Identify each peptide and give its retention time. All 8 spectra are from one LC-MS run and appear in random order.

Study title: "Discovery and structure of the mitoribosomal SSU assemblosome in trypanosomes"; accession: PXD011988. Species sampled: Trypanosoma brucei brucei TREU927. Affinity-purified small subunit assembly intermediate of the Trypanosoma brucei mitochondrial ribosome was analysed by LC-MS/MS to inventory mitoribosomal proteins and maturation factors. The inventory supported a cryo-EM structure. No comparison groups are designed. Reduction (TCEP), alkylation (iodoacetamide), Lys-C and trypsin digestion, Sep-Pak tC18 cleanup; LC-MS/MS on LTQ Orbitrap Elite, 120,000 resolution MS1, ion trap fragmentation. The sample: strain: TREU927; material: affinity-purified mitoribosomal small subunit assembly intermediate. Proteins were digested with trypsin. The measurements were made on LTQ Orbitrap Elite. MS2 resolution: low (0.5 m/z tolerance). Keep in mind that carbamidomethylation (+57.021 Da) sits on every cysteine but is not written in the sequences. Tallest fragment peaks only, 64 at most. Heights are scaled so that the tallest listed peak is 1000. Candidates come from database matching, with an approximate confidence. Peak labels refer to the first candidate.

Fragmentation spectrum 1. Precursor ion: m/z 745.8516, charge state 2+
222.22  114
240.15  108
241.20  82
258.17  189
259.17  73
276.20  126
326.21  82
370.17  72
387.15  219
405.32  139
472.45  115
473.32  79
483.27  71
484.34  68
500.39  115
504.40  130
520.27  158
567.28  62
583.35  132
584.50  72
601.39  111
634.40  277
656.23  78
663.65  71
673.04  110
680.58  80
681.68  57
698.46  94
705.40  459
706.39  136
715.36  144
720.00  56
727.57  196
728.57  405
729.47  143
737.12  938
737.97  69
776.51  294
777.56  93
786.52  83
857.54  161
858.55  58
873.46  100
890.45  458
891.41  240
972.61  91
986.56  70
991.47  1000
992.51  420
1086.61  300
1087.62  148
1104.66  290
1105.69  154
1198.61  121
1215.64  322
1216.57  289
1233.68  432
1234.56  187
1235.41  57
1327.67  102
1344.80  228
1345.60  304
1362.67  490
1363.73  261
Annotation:
| m/z | ion |
|---|---|
| 276.20 | y2 +EK |
| 405.32 | y3 +E |
| 520.27 | y4 +D |
| 634.40 | y5 +N |
| 705.40 | y6 +A |
| 776.51 | y7 +A |
| 890.45 | y8 +N |
| 991.47 | y9 +T |
| 1104.66 | y10 +I |
| 1233.68 | y11 +E |
| 1362.67 | y12 +E |
| 258.17 | b2 +KE |
| 387.15 | b3 +E |
| 500.39 | b4 +I |
| 601.39 | b5 +T |
| 715.36 | b6 +N |
| 786.52 | b7 +A |
| 857.54 | b8 +A |
| 1086.61 | b10 +ND |
| 1215.64 | b11 +E |
| 873.46 | y8-NH3 |
| 240.15 | b2-H2O |
| 370.17 | b3-NH3 |
| 483.27 | b4-NH3 |
| 583.35 | b5-H2O |
| 698.46 | b6-NH3 |
| 1198.61 | b11-NH3 |
| 1327.67 | b12-NH3 |
| 472.45 | a4 |
| 673.04 | b12 2+ or y12-H2O 2+ |
| 737.12 | parent-H2O 2+ |
| 706.39 | y6 isotope |
| 777.56 | y7 isotope |
| 858.55 | b8 isotope |
| 891.41 | y8 isotope |
| 992.51 | y9 isotope |
| 1105.69 | y10 isotope |
| 1216.57 | b11 isotope |
| 1234.56 | y11 isotope |
| 1363.73 | y12 isotope |
First choice: KEEITNAANDEEK
Confidence: 99%
Retention time: 4.5 min

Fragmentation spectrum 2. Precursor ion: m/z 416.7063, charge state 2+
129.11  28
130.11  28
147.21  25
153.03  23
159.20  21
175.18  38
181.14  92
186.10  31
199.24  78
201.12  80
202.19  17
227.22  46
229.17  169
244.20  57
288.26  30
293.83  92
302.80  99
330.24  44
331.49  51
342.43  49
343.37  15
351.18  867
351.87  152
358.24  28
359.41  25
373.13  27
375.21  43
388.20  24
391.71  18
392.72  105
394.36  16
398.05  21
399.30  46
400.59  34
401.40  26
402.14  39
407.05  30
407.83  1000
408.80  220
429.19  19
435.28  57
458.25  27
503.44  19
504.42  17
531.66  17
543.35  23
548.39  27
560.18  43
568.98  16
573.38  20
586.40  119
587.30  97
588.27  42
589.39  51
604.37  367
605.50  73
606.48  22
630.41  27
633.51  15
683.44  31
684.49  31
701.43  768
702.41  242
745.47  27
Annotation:
| m/z | ion |
|---|---|
| 147.21 | y1 +K |
| 244.20 | y2 +P |
| 375.21 | y3 +M |
| 604.37 | y5 +TQ |
| 302.80 | y5 2+ |
| 701.43 | y6 +P |
| 351.18 | y6 2+ |
| 229.17 | b2 +MP |
| 330.24 | b3 +T |
| 458.25 | b4 +Q |
| 589.39 | b5 +M |
| 129.11 | y1-H2O |
| 227.22 | y2-NH3 |
| 358.24 | y3-NH3 |
| 586.40 | y5-H2O |
| 293.83 | y5-H2O 2+ |
| 683.44 | y6-H2O |
| 201.12 | a2 |
| 407.83 | parent-H2O 2+ |
| 605.50 | y5 isotope |
| 702.41 | y6 isotope |
First choice: MPTQMPK
Confidence: 99%
Retention time: 8.9 min

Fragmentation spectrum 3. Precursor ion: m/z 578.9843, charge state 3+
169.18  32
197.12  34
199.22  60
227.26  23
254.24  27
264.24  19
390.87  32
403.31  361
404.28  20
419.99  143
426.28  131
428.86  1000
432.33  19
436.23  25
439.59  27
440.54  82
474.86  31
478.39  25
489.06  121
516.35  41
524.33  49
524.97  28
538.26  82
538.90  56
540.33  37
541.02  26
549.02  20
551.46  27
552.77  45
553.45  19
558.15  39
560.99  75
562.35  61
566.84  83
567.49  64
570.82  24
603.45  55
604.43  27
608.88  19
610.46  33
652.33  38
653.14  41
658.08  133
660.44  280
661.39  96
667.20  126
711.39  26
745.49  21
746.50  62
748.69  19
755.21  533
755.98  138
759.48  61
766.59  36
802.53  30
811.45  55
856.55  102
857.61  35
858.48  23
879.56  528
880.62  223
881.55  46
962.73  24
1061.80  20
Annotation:
| m/z | ion |
|---|---|
| 403.31 | y3 +PMR |
| 516.35 | y4 +L |
| 660.44 | y6 +GS |
| 759.48 | y7 +V |
| 856.55 | y8 +P |
| 428.86 | y8 2+ |
| 478.39 | y9 2+ +V |
| 755.21 | y14 2+ |
| 811.45 | y15 2+ +L |
| 227.26 | b2 +IL |
| 390.87 | b7 2+ |
| 879.56 | b8 +V |
| 440.54 | b8 2+ |
| 489.06 | b9 2+ +P |
| 538.26 | b10 2+ +V |
| 566.84 | b11 2+ +G |
| 610.46 | b12 2+ +S |
| 667.20 | b13 2+ +L |
| 419.99 | y8-H2O 2+ |
| 658.08 | b13-H2O 2+ |
| 199.22 | a2 |
| 404.28 | y3 isotope |
| 661.39 | y6 isotope |
| 857.61 | y8 isotope |
| 880.62 | b8 isotope |
First choice: ILGMDHLVPVGSLPMR
Confidence: 99%
Retention time: 56.0 min

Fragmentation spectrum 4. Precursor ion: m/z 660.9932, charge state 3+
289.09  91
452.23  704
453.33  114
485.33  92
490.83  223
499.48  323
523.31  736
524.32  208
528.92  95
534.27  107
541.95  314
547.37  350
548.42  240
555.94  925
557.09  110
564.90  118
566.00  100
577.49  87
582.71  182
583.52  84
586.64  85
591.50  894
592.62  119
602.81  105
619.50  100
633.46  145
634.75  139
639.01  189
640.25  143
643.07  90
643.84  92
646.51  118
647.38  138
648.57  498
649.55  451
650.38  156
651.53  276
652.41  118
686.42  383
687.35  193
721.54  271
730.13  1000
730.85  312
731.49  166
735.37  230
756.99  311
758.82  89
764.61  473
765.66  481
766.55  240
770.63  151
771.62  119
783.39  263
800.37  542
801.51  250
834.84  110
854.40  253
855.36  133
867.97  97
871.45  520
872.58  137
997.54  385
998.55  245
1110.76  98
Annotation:
| m/z | ion |
|---|---|
| 289.09 | y2 +NR |
| 452.23 | y3 +Y |
| 523.31 | y4 +A |
| 686.42 | y5 +Y |
| 800.37 | y6 +N |
| 871.45 | y7 +A |
| 602.81 | y10 2+ +YGI |
| 997.54 | b9 |
| 499.48 | b9 2+ |
| 555.94 | b10 2+ +I |
| 591.50 | b11 2+ +A |
| 648.57 | b12 2+ +N |
| 730.13 | b13 2+ +Y |
| 765.66 | b14 2+ +A |
| 783.39 | y6-NH3 |
| 854.40 | y7-NH3 |
| 453.33 | y3 isotope |
| 524.32 | y4 isotope |
| 687.35 | y5 isotope |
| 801.51 | y6 isotope |
| 855.36 | y7-NH3 isotope |
| 872.58 | y7 isotope |
| 998.55 | b9 isotope |
First choice: NLNHALNYGIANYAYNR
Confidence: 99%
Retention time: 35.5 min

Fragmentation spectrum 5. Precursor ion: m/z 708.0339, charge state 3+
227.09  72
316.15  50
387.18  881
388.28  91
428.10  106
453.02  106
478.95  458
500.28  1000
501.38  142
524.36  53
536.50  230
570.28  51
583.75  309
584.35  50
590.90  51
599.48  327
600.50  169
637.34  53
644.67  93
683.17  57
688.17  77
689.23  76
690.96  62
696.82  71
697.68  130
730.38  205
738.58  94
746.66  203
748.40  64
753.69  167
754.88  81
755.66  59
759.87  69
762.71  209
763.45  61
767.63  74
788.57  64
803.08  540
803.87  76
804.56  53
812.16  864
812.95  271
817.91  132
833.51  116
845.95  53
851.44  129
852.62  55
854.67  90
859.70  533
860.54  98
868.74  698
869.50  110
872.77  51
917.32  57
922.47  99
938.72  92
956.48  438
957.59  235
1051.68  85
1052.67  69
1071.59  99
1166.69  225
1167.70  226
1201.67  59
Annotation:
| m/z | ion |
|---|---|
| 387.18 | y3 +PDR |
| 500.28 | y4 +L |
| 599.48 | y5 +V |
| 730.38 | y6 +M |
| 956.48 | y8 +PE |
| 478.95 | y8 2+ |
| 1071.59 | y9 +D |
| 536.50 | y9 2+ |
| 524.36 | b5 |
| 637.34 | b6 +L |
| 851.44 | b8 +TL |
| 922.47 | b9 +A |
| 1051.68 | b10 +E |
| 1166.69 | b11 +D |
| 583.75 | b11 2+ |
| 696.82 | b13 2+ +PE |
| 762.71 | b14 2+ +M |
| 812.16 | b15 2+ +V |
| 868.74 | b16 2+ +L |
| 833.51 | b8-H2O |
| 453.02 | b9-H2O 2+ |
| 803.08 | b15-H2O 2+ |
| 859.70 | b16-H2O 2+ |
| 388.28 | y3 isotope |
| 501.38 | y4 isotope |
| 600.50 | y5 isotope |
| 852.62 | b8 isotope |
| 957.59 | y8 isotope |
| 1052.67 | b10 isotope |
First choice: SSHLVLTLAEDPEMVLPDR
Confidence: 99%
Retention time: 56.5 min

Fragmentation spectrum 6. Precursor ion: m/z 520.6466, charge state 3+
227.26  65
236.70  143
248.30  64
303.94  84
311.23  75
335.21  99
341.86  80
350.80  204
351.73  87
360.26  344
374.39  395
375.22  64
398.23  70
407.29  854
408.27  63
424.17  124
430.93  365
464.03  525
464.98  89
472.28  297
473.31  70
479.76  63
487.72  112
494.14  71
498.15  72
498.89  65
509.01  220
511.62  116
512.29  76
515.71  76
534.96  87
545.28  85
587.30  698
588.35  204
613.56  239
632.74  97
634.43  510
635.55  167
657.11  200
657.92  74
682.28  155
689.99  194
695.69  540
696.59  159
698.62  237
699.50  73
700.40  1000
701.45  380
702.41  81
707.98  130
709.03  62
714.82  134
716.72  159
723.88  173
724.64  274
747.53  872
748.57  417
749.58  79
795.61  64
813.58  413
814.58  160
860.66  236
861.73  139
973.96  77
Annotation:
| m/z | ion |
|---|---|
| 248.30 | y2 +TK |
| 335.21 | y3 +S |
| 472.28 | y4 +H |
| 236.70 | y4 2+ |
| 587.30 | y5 +D |
| 700.40 | y6 +L |
| 350.80 | y6 2+ |
| 813.58 | y7 +I |
| 407.29 | y7 2+ |
| 464.03 | y8 2+ +I |
| 695.69 | y12 2+ |
| 723.88 | y13 2+ +G |
| 424.17 | b4 |
| 634.43 | b6 +PL |
| 747.53 | b7 +I |
| 374.39 | b7 2+ |
| 860.66 | b8 +I |
| 430.93 | b8 2+ |
| 613.56 | b11 2+ +LDH |
| 657.11 | b12 2+ +S |
| 398.23 | y7-H2O 2+ |
| 698.62 | b13-H2O 2+ |
| 473.31 | y4 isotope |
| 588.35 | y5 isotope |
| 635.55 | b6 isotope |
| 701.45 | y6 isotope |
| 748.57 | b7 isotope |
| 814.58 | y7 isotope |
| 861.73 | b8 isotope |
First choice: LGPRPLIILDHSTK
Confidence: 99%
Retention time: 24.8 min

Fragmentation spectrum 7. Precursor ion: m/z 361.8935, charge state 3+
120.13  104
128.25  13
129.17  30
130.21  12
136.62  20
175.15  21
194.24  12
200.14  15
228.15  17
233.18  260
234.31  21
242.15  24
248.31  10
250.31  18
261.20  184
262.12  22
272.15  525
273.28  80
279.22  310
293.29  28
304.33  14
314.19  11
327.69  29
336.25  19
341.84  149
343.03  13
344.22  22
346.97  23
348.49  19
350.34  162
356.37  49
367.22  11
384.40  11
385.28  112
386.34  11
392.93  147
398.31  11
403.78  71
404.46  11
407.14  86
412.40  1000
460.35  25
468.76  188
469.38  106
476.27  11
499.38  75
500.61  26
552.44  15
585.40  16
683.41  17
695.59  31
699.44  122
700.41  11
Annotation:
| m/z | ion |
|---|---|
| 175.15 | y1 +R |
| 272.15 | y2 +P |
| 385.28 | y3 +I |
| 499.38 | y4 +N |
| 695.59 | y6 +PV |
| 412.40 | y7 2+ +K |
| 468.76 | y8 2+ +L |
| 261.20 | b2 +FL |
| 293.29 | b5 2+ +KPV |
| 699.44 | b6 +N |
| 350.34 | b6 2+ |
| 407.14 | b7 2+ +I |
| 233.18 | a2 |
| 120.13 | immonium F |
| 386.34 | y3 isotope |
| 700.41 | b6 isotope |
First choice: FLKPVNIPR
Confidence: 99%
Retention time: 20.1 min

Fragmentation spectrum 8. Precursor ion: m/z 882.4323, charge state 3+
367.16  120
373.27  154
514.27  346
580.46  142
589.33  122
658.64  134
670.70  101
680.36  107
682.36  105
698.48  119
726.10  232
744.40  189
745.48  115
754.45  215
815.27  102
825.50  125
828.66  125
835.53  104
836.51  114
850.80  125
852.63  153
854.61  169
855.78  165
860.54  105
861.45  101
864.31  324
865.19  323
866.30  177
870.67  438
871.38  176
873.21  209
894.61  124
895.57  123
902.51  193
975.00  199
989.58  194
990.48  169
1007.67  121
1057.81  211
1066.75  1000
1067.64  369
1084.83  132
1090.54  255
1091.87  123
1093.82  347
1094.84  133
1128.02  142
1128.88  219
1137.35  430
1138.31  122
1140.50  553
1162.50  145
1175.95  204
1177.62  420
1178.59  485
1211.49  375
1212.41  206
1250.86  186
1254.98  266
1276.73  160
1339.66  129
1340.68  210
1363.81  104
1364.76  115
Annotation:
| m/z | ion |
|---|---|
| 373.27 | y3 +PEK |
| 744.40 | y6 +HFS |
| 902.51 | y8 +SA |
| 989.58 | y9 +S |
| 1090.54 | y10 +T |
| 1177.62 | y11 +S |
| 1276.73 | y12 +V |
| 1363.81 | y13 +S |
| 682.36 | y13 2+ |
| 1066.75 | y21 2+ |
| 1140.50 | y22 2+ +F |
| 1175.95 | y23 2+ +A |
| 1211.49 | y24 2+ +A |
| 1254.98 | y25 2+ +S |
| 367.16 | b4 |
| 514.27 | b5 +F |
| 698.48 | b7 +PS |
| 894.61 | b9 +PV |
| 1007.67 | b10 +L |
| 1093.82 | b22 2+ |
| 1137.35 | b23 2+ +S |
| 680.36 | b7-H2O |
| 1084.83 | b22-H2O 2+ |
| 589.33 | y5-H2O or y11 2+ |
| 726.10 | y14 2+ or b15-H2O 2+ |
| 745.48 | y6 isotope |
First choice: HSAAFPSPVLSTSSVSTSSAHFSPEK
Confidence: 99%
Retention time: 33.7 min